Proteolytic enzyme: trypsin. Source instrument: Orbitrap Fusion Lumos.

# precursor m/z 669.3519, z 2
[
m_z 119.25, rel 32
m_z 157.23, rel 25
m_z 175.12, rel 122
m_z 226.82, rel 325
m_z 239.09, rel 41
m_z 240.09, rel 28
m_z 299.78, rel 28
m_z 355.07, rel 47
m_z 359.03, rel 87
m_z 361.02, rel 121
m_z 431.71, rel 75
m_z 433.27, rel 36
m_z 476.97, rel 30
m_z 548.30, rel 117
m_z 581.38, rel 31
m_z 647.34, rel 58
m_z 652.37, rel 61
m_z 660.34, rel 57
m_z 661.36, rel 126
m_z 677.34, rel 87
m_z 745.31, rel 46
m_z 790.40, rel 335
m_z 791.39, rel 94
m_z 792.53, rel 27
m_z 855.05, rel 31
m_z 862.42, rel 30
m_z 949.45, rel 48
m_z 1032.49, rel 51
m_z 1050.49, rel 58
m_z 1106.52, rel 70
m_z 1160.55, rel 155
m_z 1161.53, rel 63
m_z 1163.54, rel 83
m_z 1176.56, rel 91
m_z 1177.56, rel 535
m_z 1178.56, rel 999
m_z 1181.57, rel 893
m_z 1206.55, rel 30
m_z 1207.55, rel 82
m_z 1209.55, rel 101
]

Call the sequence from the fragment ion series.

Precursor neutral mass is 1336.689 Da (m/z 669.3519, charge state 2+).

Series: y; read from: C-terminus; start: water plus a proton (19.018):
y1 175.12: +156.10 = R
y? 661.36: +486.24 = residues not identified by this step
y? 790.40: +129.04 = E
Delta (MH+ - last y): 547.30 = a gap that may be D + Q, or E + N, or G + W, after taking off the terminal +304.21 (this step gives no order)

b fragments, read from the N-terminus, starting with one proton (1.007):
b? 433.27: +432.26 = a gap that may be Q, or A + G, after taking off the terminal +304.21 (this step gives no order)
b? 548.30: +115.03 = D
b? 677.34: +129.04 = E
b? 791.39: +114.05 = N
b? 862.42: +71.03 = A
b? 949.45: +87.03 = S
b? 1050.49: +101.04 = T
Last b ion to MH+ minus water: 269.20 = a gap that may be L/I + R (this step gives no order)

b 1050.49 plus y 175.12 differs from the neutral mass plus two protons by 113.09 = L/I

Result: {432.26}DENASTLR, incomplete where a mass is shown. L is written for L/I.

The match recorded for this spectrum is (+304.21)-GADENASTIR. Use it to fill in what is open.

- (+304.21)-GA: calculated 432.266, observed 432.26
The whole peptide comes to 1336.691 Da, against 1336.689 measured.

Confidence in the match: confident, 99%
Explained peaks: 175.12 is y1, 433.27 is b2, 548.30 is b3, 660.34 is precursor-H2O++, 661.36 is y6, 677.34 is b4, 790.40 is y7, 791.39 is b5, 862.42 is b6, 949.45 is b7, 1032.49 is b8-H2O, 1050.49 is b8